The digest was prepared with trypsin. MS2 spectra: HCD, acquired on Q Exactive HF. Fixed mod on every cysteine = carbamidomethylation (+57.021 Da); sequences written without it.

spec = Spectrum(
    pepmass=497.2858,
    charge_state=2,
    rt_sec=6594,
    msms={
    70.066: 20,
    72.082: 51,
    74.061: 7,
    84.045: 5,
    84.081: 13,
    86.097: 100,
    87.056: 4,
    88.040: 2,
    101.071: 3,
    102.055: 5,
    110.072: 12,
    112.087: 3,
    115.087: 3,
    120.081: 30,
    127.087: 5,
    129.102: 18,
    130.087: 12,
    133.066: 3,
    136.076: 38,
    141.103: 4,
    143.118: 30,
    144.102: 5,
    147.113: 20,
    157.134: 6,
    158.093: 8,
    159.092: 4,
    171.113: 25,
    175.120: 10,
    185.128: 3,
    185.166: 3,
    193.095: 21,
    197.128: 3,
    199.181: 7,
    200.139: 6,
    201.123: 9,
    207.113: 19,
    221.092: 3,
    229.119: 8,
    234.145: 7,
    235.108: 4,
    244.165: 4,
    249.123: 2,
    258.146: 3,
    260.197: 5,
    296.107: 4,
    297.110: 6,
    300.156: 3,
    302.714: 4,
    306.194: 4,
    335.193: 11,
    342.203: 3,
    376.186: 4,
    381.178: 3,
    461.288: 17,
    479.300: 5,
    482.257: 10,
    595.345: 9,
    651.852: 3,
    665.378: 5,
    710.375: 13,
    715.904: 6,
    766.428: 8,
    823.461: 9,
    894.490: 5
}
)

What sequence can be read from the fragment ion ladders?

Precursor m/z = 497.2858, charge = 2+, neutral mass = 992.557 Da.

y series, C-terminal residue first, counted from water plus a proton (19.018):
y1 147.113: +128.095 = K
y2 234.145: +87.032 = S
y3 335.193: +101.048 = T
y4 482.257: +147.064 = F
y5 595.345: +113.088 = L/I
y6 710.375: +115.030 = D
y7 823.461: +113.086 = L/I
y8 894.490: +71.029 = A
Subtract the last y ion from the whole peptide (MH+): 99.07 = V

For the matched peptide, VAIDIFTSK, the calculated mass is 992.554 Da. The mass differences alone cannot distinguish L from I.

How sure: near certain
Annotation:
mz,ion
72.082,imm. V
74.061,imm. T
84.081,imm. K-17
86.097,imm. L/I
88.040,imm. D
120.081,imm. F
129.102,y1-18
130.087,y1-17
143.118,a2
147.113,y1
157.134,int AI-28
171.113,b2
185.128,int AI
201.123,int ID-28
229.119,int ID
234.145,y2
249.123,int FT
300.156,int AID
335.193,y3
342.203,int IDI
376.186,int DIF
482.257,y4
595.345,y5
710.375,y6
823.461,y7
894.490,y8